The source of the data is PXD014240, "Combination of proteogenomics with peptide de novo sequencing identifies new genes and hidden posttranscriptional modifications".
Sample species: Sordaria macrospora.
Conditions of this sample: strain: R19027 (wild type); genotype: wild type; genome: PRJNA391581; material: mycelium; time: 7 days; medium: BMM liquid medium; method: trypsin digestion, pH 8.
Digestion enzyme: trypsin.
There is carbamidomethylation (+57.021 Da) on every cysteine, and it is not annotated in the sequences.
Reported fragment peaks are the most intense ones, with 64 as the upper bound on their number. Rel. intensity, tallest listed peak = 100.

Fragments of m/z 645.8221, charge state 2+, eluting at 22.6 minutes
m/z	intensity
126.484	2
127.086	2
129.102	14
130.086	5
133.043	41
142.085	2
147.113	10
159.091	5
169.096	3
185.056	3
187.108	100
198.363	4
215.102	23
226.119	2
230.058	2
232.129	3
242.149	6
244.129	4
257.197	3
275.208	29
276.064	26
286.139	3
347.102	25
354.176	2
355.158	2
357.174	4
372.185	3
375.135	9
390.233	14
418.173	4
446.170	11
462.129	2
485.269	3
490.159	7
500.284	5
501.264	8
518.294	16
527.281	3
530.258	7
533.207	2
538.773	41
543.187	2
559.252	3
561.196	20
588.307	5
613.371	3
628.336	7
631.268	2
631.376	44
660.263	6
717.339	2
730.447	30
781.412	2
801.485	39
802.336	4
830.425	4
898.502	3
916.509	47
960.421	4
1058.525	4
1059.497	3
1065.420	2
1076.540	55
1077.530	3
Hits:
- DVCDAVLQDKK (secure)
PTMs: only the fixed ones | Bond coverage: 10 of 10 | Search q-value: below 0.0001 | Measured neutral mass: 1289.630 Da | Stretches of unproven order: none
Ion assignments:
126.484	2	unknown
127.086	2	unknown
129.102	14	y_1-H2O
130.086	5	y_1-NH3
133.043	41	immonium C(cam)
142.085	2	unknown
147.113	10	y_1
159.091	5	unknown
169.096	3	unknown
185.056	3	unknown
187.108	100	a_2
198.363	4	unknown
215.102	23	b_2
226.119	2	unknown
230.058	2	unknown
232.129	3	unknown
242.149	6	int LQ
244.129	4	int DK
257.197	3	y_2-H2O
275.208	29	y_2
276.064	26	int CD
286.139	3	int DAV
347.102	25	int CDA
354.176	2	unknown
355.158	2	unknown
357.174	4	int LQD
372.185	3	int QDK
375.135	9	b_3
390.233	14	y_3
418.173	4	unknown
446.170	11	int VCDA
462.129	2	unknown
485.269	3	int LQDK
490.159	7	b_4
500.284	5	y_4-H2O
501.264	8	y_4-NH3
518.294	16	y_4
527.281	3	unknown
530.258	7	y_9-NH3++
533.207	2	unknown
538.773	41	y_9++
543.187	2	b_5-H2O
559.252	3	unknown
561.196	20	b_5
588.307	5	y_10++
613.371	3	y_5-H2O
628.336	7	unknown
631.268	2	unknown
631.376	44	y_5
660.263	6	b_6
717.339	2	unknown
730.447	30	y_6
781.412	2	unknown
801.485	39	y_7
802.336	4	unknown
830.425	4	unknown
898.502	3	y_8-H2O
916.509	47	y_8
960.421	4	unknown
1058.525	4	y_9-H2O
1059.497	3	unknown
1065.420	2	unknown
1076.540	55	y_9
1077.530	3	unknown